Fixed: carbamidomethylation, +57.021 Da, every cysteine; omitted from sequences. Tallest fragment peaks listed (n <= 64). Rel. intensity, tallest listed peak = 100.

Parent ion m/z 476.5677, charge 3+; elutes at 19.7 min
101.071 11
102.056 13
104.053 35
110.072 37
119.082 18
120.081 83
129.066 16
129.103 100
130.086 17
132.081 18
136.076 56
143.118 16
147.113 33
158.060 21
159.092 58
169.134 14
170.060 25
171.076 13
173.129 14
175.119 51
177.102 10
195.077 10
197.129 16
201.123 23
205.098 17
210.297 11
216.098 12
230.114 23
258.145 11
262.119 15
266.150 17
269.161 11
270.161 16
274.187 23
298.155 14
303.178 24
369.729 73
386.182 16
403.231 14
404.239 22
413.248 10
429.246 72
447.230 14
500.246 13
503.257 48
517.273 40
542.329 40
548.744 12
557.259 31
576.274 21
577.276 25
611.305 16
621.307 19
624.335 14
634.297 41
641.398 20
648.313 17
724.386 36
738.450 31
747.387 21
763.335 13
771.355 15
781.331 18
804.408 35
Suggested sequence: WKDLNHMAEQR
Certainty: secure
Also possible: n/a
Modifications: none | Precursor error: +2.6 ppm | Share of listed intensity explained: 26% | Bond coverage: 7 of 10 | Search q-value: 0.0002 | From protein: Spectrin alpha chain, non-erythrocytic 1-like (LOC116308157, A0A6P8J9G7) | Neutral mass: 1426.681 Da
Marked peaks: imm. W at 159.09 | y(1) at 175.12 | y(4) at 503.26 | y(5) at 634.30 | imm. H at 110.07 | imm. M at 104.05 | y(9)(2+) at 557.26 | y(2) at 303.18 | y(10)(2+) at 621.31 | y(6)(2+) at 386.18 | y(6) at 771.36 | b(2)-17 at 298.16 | imm. E at 102.06 | y(9)-17(2+) at 548.74 | imm. Q at 101.07

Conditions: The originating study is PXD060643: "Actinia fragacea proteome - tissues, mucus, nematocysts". This one is from Actinia fragacea. Sample conditions: extract: SDT buffer protein extract, trypsin digest. enzyme=trypsin. Acquisition: HCD on Q Exactive HF.